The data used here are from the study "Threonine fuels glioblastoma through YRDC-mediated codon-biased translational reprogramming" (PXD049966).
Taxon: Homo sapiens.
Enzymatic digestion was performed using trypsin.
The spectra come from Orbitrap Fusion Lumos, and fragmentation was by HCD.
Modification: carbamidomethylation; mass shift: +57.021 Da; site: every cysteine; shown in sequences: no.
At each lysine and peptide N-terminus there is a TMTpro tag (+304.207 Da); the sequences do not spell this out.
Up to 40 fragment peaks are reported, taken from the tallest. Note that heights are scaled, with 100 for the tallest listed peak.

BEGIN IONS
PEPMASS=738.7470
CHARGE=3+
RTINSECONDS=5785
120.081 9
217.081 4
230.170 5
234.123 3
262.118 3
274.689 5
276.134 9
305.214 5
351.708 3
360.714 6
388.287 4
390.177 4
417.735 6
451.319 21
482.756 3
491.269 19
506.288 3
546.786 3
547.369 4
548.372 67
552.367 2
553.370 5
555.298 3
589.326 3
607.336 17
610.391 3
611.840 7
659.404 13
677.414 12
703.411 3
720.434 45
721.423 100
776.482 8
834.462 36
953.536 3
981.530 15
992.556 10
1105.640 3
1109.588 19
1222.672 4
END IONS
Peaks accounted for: 451.319 y1 | 548.372 y2 | 274.689 y2 2+ | 677.414 y3 | 776.482 y4 | 992.556 y6 | 1105.640 y7 | 506.288 b2 | 607.336 b3 | 834.462 b5 | 981.530 b6 | 1109.588 b7 | 1222.672 b8 | 659.404 y3-H2O | 589.326 b3-H2O | 953.536 a6 | 217.081 internal-SE | 234.123 internal-NF-CO | 262.118 internal-NF | 276.134 internal-FQ | 390.177 internal-NFQ | 120.081 Imm-F | 305.214 tag ion
Possible peptides:
  SNTLNFQISEVEPK (confident, 99%)
Mods: only the fixed ones
Monoisotopic mass: 2213.2189 Da
Precursor error: +0.1 ppm
Explained intensity: 55%
Measured neutral mass: 2213.219 Da
Termini: one end was not made by the enzyme
Residues the ladder does not order: S1-N2, L4-N5, S9-E10